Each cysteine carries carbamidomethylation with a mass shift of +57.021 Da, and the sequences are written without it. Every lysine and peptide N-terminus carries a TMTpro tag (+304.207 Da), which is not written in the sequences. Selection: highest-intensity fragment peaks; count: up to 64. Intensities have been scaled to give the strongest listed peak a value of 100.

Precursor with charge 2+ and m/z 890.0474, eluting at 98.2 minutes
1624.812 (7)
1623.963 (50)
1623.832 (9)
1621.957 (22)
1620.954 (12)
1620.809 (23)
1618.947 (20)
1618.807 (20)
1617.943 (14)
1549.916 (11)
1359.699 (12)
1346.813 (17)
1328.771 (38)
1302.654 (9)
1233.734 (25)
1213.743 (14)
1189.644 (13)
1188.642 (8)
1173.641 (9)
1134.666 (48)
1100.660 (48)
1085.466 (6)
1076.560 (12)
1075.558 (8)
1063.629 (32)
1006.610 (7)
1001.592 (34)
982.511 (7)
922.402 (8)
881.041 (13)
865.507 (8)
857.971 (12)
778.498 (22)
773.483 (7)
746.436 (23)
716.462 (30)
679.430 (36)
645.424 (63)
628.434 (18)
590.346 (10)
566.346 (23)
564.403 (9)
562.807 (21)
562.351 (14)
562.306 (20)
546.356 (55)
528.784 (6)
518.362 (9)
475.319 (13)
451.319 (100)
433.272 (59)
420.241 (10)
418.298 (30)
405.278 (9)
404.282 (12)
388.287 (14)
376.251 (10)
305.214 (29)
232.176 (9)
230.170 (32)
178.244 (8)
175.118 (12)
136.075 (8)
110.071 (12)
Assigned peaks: 451.319 is y1 +K, 566.346 is y2 +D, 679.430 is y3 +L, 778.498 is y4 +V, 1006.610 is y6 +DI, 1063.629 is y7 +G, 1134.666 is y8 +A, 1233.734 is y9 +V, 1346.813 is y10 +L, 433.272 is b1 +Q, 546.356 is b2 +L, 645.424 is b3 +V, 716.462 is b4 +A, 773.483 is b5 +G, 1001.592 is b7 +DI, 1100.660 is b8 +V, 1213.743 is b9 +L, 1328.771 is b10 +D, 405.278 is a1, 518.362 is a2, 881.041 is precursor-H2O 2+, 305.214 is whole tag
Interpretation: QLVAGDIVLDK
Confidence: very strong
Mods: only the fixed ones; Chemical formula: C68[13C]14H141N15[15N]4O23; Calculated monoisotopic mass: 1778.0799 Da; Matched intensity: 55%; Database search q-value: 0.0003; Organism: Homo sapiens; Neutral mass: 1778.080 Da

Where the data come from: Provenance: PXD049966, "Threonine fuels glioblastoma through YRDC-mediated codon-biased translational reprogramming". Sample: Homo sapiens. Experimental condition: strain: GSC456; material: glioblastoma stem cells; health: glioblastoma; fraction: 04. Digest: trypsin. Setup: Orbitrap Fusion Lumos, HCD.